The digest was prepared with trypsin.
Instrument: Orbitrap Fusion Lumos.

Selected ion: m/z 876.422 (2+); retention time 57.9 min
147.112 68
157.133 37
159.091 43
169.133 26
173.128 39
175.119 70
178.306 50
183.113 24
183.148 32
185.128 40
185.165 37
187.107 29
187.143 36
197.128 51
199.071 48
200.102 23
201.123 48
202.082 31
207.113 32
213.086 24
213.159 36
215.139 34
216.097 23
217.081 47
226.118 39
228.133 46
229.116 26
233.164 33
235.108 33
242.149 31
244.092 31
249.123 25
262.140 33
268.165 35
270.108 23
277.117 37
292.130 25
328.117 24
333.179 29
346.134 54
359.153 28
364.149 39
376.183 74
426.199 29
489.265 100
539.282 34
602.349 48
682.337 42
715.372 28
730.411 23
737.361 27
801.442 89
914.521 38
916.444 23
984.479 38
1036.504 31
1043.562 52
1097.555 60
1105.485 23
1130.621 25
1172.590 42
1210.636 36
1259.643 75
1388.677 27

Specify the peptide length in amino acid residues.
The peptide has 15 residues.

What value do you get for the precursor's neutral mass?
The value is 1750.829 Da, the product of (m/z − 1.00728) and 2.

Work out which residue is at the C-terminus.
Lysine, i.e. K.

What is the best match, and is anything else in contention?
ESFESEEIAQILNDK
P(correct): 99%

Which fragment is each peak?
y1 (147.112), y2 (262.140), y3 (376.183), y4 (489.265), y5 (602.349), y6 (730.411), y7 (801.442), y8 (914.521), y9 (1043.562), y11 (1259.643), y12 (1388.677), b2 (217.081), b3 (364.149), y3-NH3 (359.153), b2-H2O (199.071), b3-H2O (346.134)

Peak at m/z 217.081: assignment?
At m/z 217.081: b2, corresponding to the first 2 residues (ES), charge 1+.